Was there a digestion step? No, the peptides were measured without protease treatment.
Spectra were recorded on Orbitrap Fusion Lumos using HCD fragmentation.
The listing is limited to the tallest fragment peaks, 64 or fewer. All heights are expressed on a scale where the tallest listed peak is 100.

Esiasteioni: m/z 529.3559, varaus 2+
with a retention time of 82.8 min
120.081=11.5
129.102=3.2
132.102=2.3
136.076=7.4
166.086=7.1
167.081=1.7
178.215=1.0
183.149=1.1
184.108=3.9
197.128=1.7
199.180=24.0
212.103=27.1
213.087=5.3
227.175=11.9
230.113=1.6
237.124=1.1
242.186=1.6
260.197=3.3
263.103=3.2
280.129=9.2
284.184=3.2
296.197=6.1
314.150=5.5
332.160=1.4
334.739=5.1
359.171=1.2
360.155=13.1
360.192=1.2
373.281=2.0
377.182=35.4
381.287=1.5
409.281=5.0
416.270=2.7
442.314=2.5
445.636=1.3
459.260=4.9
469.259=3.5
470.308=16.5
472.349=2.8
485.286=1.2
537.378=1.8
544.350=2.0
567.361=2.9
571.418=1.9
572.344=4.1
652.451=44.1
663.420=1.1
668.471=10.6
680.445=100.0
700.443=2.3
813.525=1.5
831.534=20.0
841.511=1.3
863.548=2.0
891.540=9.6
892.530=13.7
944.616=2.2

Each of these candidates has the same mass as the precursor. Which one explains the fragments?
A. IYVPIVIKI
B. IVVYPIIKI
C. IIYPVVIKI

Option C. Matched b and y ions: 5 for A, 5 for B and 11 for C.

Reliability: high
Interpreted peaks:
y1	132.102
imm. Y	136.076
a2	199.180
b2	227.175
y2-H2O	242.186
y2	260.197
int(PVV)	296.197
y6++	334.739
int(YPV)	360.192
y3	373.281
int(PVVI)	409.281
y7++	416.270
int(YPVV)	459.260
y4	472.349
int(PVVIK)	537.378
y5	571.418
y6	668.471
y7	831.534
y8	944.616
Probably mixed in: RISLPLPNF, charge 2, m/z 528.81; its peaks: y1 166.086, y2 280.129, y3 377.182, b4 470.308, b5 567.361, b6 680.445, b8 891.540